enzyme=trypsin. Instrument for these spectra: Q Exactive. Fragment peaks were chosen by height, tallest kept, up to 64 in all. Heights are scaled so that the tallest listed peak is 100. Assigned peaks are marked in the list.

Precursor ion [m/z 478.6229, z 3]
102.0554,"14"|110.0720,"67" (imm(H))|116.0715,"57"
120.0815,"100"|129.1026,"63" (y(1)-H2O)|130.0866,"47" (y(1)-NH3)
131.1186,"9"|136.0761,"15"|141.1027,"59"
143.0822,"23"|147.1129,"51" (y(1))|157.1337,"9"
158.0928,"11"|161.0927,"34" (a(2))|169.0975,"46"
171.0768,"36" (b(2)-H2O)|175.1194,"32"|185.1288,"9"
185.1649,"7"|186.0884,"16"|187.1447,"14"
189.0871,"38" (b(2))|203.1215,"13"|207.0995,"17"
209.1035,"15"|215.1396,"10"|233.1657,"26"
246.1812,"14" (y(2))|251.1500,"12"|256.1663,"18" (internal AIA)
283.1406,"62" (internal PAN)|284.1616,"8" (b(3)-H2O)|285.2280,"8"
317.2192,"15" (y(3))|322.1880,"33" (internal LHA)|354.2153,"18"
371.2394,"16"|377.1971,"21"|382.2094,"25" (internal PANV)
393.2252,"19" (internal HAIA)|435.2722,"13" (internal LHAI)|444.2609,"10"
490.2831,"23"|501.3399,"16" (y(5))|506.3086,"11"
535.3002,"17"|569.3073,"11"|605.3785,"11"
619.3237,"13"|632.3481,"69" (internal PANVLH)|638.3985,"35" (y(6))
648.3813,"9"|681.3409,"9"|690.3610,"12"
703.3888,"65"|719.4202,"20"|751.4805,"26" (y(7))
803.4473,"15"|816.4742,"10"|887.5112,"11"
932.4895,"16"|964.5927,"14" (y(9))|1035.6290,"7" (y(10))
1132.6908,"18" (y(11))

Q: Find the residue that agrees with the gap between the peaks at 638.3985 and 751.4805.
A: The gap amounts to 113.0820; the matching residue is leucine or isoleucine (L/I) at residue mass 113.0841.

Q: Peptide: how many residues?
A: 14 residues in total.

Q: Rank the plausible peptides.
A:
* STIPANVLHAIAVK 99%
Likely also present: FINKEIAELAMR/3 at m/z 478.93, with y(1) 175.1194, y(3) 377.1971, y(4) 490.2831, y(5) 619.3237, y(6) 690.3610, y(7) 803.4473, y(8) 932.4895